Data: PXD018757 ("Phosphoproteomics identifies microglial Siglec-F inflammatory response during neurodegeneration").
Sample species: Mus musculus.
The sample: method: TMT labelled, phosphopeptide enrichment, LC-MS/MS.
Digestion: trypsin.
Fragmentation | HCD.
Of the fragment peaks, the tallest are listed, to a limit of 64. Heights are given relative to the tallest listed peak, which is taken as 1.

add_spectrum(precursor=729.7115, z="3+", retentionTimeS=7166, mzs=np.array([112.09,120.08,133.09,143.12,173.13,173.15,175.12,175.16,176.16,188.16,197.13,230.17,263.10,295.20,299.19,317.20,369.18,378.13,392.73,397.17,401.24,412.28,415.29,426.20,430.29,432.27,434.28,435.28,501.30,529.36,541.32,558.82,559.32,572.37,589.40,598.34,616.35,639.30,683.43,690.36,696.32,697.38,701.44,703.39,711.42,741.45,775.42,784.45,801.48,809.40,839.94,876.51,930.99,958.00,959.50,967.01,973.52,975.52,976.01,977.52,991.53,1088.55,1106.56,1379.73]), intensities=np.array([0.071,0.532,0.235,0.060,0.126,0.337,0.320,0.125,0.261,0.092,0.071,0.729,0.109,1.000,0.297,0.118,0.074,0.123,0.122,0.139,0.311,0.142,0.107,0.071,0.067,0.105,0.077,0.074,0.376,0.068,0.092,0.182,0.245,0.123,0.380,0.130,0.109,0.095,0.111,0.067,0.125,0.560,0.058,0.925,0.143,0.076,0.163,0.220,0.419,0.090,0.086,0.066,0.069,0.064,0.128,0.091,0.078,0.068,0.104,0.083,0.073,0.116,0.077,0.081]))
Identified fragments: 295.20 -> y(3)²⁺ | 230.17 -> whole tag | 120.08 -> immonium F | 801.48 -> y(5) | 589.40 -> y(3) | 501.30 -> y(7)²⁺ | 175.12 -> y(1) | 401.24 -> y(5)²⁺ | 559.32 -> y(8)²⁺+i | 784.45 -> y(5)-NH3 | 558.82 -> y(8)²⁺ | 711.42 -> b(5)-H3PO4 | 412.28 -> b(2)-H3PO4 | 397.17 -> b(1) | 598.34 -> b(4)-H3PO4 | 696.32 -> b(4) | 378.13 -> internal FDD | 572.37 -> y(3)-NH3 | 392.73 -> y(5)-NH3²⁺ | 1088.55 -> b(8)-H3PO4 | 263.10 -> internal FD | 415.29 -> internal GK(+229.16) | 639.30 -> b(3) | 541.32 -> b(3)-H3PO4 | 809.40 -> b(5) | 973.52 -> b(7)-H3PO4 | 369.18 -> a(1) | 197.13 -> internal VP | 112.09 -> immonium R-NH3
Ranked matches:
1) (+229.16)-S(+79.97)LEGIFDDTVPDGK(+229.16)R 99%
Molecular formula: C87[13C]8H154N21[15N]2O33P
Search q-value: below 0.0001
From protein: Rho guanine nucleotide exchange factor TIAM1 (Tiam1, Q60610)